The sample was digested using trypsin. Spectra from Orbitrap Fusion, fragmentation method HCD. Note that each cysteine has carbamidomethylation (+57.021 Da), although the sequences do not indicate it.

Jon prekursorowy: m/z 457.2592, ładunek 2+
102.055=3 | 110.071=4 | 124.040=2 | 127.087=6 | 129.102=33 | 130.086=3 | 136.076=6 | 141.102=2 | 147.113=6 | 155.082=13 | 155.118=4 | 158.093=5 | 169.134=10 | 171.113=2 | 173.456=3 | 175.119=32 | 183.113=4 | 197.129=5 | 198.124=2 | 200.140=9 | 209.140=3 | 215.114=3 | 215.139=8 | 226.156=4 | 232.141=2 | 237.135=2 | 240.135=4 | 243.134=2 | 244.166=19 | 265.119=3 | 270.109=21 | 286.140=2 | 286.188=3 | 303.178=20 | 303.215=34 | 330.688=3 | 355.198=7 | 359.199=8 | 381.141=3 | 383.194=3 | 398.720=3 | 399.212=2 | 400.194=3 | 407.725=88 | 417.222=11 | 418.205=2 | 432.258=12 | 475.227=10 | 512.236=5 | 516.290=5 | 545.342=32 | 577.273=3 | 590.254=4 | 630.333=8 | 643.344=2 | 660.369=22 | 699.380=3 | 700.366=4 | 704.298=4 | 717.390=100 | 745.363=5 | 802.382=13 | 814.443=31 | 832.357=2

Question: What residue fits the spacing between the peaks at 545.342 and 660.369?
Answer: The residue mass of aspartate (D) is 115.027, which matches the gap of 115.027.

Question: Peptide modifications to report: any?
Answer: No reportable modification.

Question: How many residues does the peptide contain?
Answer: Residues: 8.

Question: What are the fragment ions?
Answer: 102.055 E immonium, 127.087 internal PG-CO, 155.082 internal PG, 158.093 y1-NH3, 169.134 a2, 175.119 y1, 197.129 b2, 215.139 internal IE-CO, 226.156 a3, 243.134 internal IE, 270.109 internal PGD, 286.140 internal GDI, 286.188 y2-NH3, 303.215 y2, 330.688 y5²⁺, 359.199 y6²⁺, 383.194 internal PGDI, 398.720 y7-H2O²⁺, 399.212 y7-NH3²⁺, 407.725 y7²⁺, 432.258 y3, 512.236 internal PGDIE, 545.342 y4, 643.344 y5-NH3, 660.369 y5, 699.380 y6-H2O, 700.366 y6-NH3, 717.390 y6, 814.443 y7

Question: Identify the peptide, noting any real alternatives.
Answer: VPGDIEKR [99%]